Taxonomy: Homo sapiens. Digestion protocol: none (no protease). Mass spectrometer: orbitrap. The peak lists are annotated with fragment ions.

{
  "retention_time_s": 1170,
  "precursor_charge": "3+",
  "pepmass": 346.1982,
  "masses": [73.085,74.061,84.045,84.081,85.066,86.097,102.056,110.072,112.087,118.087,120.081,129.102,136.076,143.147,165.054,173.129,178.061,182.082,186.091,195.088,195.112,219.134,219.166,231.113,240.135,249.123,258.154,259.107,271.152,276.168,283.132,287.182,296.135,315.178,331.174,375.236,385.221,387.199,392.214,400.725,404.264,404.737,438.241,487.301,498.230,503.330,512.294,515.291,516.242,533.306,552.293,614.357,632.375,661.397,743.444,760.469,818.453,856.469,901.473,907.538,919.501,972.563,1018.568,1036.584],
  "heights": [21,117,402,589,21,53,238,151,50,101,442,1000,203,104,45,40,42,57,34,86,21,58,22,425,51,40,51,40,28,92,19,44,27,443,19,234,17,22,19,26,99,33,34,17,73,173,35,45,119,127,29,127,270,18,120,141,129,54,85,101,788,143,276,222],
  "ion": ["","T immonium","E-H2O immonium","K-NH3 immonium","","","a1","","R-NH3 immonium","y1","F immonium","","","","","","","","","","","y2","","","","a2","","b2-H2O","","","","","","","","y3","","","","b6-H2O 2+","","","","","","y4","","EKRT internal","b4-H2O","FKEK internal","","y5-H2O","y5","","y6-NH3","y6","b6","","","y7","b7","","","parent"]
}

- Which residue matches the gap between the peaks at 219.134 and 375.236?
  The spacing of 156.102 matches arginine (R), whose residue mass is 156.101.

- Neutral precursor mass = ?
  1035.573 Da = 3 × (m/z − 1.00728).

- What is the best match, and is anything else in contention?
  EFKEKRTV
Estimated confidence: 99%

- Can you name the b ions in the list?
  b6 and b7.

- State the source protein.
  BolA-like protein 3 (BOLA3, Q53S33), residues 71 to 78.

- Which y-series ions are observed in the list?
  y1, y2, y3, y4, y5, y6 and y7.

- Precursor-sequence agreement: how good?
  The m/z calculates to 346.1977, so the error is +1.4 ppm.